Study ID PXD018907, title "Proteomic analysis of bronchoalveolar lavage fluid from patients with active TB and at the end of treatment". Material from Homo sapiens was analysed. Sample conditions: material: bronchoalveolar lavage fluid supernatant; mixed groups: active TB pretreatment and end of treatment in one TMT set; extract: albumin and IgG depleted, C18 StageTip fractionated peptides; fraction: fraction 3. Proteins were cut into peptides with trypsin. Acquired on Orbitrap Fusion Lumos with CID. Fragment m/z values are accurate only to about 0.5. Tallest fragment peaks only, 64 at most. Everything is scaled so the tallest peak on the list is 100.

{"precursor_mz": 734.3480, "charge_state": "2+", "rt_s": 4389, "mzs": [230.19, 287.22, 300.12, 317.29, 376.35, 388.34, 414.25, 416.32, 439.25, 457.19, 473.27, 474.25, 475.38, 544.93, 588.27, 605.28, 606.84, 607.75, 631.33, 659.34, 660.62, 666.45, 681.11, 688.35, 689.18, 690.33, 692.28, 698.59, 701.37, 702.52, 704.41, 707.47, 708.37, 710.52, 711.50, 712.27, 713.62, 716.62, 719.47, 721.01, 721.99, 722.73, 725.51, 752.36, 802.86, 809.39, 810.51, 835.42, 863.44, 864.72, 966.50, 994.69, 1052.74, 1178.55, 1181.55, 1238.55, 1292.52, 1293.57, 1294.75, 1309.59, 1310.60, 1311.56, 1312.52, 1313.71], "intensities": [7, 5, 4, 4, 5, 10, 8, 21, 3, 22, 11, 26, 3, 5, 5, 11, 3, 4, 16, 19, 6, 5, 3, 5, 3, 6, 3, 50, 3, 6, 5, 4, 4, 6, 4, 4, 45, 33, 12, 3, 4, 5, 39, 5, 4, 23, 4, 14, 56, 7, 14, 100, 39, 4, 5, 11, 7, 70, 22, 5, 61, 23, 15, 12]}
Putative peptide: (+229.16)-GEGWGFMPSDR - very strong
Modifications: a TMT 6/10/11-plex tag on the N-terminus; Explained intensity: 43%; Bonds covered: 9 of 10; Residues the ladder does not order: P8-S9
Interpreted peaks: {"287.22": "b1", "388.34": "a2", "416.32": "b2", "457.19": "y4-NH3", "473.27": "b3", "474.25": "y4", "475.38": "y4 isotope", "588.27": "y5-NH3", "605.28": "y5", "631.33": "a4", "659.34": "b4", "688.35": "a5", "725.51": "parent-H2O 2+", "752.36": "y6", "809.39": "y7", "810.51": "y7 isotope", "835.42": "a6", "863.44": "b6", "966.50": "a7", "1178.55": "b9", "1181.55": "y10", "1293.57": "b10", "1294.75": "b10 isotope"}